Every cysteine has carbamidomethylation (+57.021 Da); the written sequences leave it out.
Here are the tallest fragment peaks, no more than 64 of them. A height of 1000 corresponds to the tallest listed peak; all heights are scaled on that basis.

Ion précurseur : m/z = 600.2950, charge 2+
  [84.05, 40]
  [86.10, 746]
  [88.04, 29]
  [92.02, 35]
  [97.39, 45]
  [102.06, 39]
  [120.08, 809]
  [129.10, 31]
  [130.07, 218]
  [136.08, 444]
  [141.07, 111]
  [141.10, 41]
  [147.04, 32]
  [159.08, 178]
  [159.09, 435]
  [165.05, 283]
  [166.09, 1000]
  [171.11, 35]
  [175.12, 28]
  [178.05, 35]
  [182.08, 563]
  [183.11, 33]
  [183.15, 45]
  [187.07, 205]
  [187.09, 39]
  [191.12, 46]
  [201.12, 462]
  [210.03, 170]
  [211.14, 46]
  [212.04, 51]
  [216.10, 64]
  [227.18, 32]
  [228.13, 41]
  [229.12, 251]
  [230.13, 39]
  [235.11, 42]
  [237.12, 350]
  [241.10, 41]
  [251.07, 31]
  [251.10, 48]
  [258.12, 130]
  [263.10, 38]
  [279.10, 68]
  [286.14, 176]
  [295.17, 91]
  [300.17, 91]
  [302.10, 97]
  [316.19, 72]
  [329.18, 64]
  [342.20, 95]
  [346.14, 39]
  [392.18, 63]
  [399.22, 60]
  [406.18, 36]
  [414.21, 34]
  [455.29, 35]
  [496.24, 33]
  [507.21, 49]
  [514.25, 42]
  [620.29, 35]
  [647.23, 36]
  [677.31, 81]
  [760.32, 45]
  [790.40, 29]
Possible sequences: {"DLGLDYLDLY": "secure, 99%"}
Modifications: none
Theoretical neutral mass: 1198.5758 Da
Error: -0.3 ppm
Share of listed intensity explained: 37%
Protein match: NADP-dependent oxidoreductase domain-containing protein (PLOB_00034679, A0ABN8P1L6)
Precursor neutral mass: 1198.575 Da
Cleavage: one end was not made by the enzyme
Residues the ladder does not order: D1-L2
Ion assignments:
Imm-L/I 86.10
y1 182.08
a2 201.12
Imm-Y 136.08
b2 229.12
b3 286.14
int LDL 342.20
y2 295.17
b6 677.31
y3-H2O 392.18
b4 399.22
int DYLD 507.21
b5 514.25
b5-H2O 496.24
a1 88.04
b7 790.40

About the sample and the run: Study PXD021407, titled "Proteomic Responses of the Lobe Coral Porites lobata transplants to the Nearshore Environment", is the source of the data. Derived from Porites lobata. The sample: material: coral fragment; extract: host S9 post-mitochondrial protein fraction, tryptic digest. Proteins were digested with trypsin. Recorded with HCD fragmentation (instrument: Q Exactive).